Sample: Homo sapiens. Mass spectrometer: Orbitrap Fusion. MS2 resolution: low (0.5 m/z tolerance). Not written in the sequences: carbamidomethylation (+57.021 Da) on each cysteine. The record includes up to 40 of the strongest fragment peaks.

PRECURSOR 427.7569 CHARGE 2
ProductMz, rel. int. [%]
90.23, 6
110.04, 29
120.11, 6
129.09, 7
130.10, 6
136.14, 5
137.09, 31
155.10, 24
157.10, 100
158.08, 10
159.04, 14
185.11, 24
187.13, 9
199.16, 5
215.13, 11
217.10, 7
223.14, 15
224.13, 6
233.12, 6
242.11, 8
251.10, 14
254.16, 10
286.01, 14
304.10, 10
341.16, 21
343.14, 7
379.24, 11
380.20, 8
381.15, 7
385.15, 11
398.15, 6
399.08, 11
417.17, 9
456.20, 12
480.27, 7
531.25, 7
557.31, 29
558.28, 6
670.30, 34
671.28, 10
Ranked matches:
#1 AIITDSVK[Label:13C(6)15N(2)] (99%)
PTMs: a heavy SILAC label on K8
Molecular formula: C31[13C]6H67N7[15N]2O13
Backbone bonds with an ion: 6 of 7
From protein: Importin-9 (IPO9, Q96P70)
Species: Homo sapiens
Precursor neutral mass: 853.499 Da
Annotation: a2 = 157.10 | y6 = 670.30 | y1-H2O = 137.09 | y5 = 557.31 | y1 = 155.10 | b2 = 185.11 | y3 = 341.16 | y4 = 456.20 | b4 = 399.08 | y2 = 254.16 | y6 isotope = 671.28 | y5 isotope = 558.28